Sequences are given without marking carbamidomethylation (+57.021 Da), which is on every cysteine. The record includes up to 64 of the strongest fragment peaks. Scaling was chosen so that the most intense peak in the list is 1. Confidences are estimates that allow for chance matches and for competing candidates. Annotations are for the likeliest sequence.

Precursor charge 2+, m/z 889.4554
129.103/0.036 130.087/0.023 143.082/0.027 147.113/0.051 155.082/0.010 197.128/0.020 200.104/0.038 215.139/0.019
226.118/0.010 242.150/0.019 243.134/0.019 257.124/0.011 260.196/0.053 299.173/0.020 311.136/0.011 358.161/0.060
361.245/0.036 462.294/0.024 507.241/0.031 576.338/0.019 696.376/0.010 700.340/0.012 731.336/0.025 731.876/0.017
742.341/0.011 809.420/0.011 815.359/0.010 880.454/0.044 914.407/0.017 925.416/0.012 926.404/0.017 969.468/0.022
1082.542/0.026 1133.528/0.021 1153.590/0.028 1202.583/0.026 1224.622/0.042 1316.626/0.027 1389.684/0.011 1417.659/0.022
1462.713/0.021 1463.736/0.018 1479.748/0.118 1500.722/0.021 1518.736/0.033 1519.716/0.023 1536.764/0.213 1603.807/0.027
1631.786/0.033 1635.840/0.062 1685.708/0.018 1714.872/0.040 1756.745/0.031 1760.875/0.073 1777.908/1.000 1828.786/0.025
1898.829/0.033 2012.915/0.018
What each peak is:
147.113: y(1) +K
260.196: y(2) +L
361.245: y(3) +T
462.294: y(4) +T
576.338: y(5) +N
969.468: y(8) +QNE(+21.98)
1082.542: y(9) +L
1153.590: y(10) +A
1224.622: y(11) +A
1479.748: y(14) +PGT
1536.764: y(15) +G
1635.840: y(16) +V
143.082: b(2) +AA
242.150: b(3) +V
299.173: b(4) +G
696.376: b(9)
1202.583: b(13)
1316.626: b(14) +N
1417.659: b(15) +T
1518.736: b(16) +T
1631.786: b(17) +L
129.103: y(1)-H2O
130.087: y(1)-NH3
1462.713: y(14)-NH3
809.420: y(16)-H2O++
1500.722: b(16)-H2O
1389.684: a(15)
1603.807: a(17)
880.454: precursor-H2O++
1777.908: precursor
Interpretation: AAVGPGTAALQNENTTLK with a sodium ion in place of a proton (+21.982 Da) (unlocalised)
Match confidence: highly likely, 90%
Measured neutral mass: 1776.896 Da

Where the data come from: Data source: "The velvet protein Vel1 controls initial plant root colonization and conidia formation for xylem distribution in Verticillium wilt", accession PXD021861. The sample material stems from Verticillium dahliae JR2. Sample details: strain: JR2; material: mycelium; medium: potato dextrose medium; time: 72 h growth; extract: GFP-Trap affinity pull-down. The digest was prepared with trypsin. The data come from Q Exactive HF. Where isotope peaks gave a fragment's charge, it was converted to its singly charged m/z.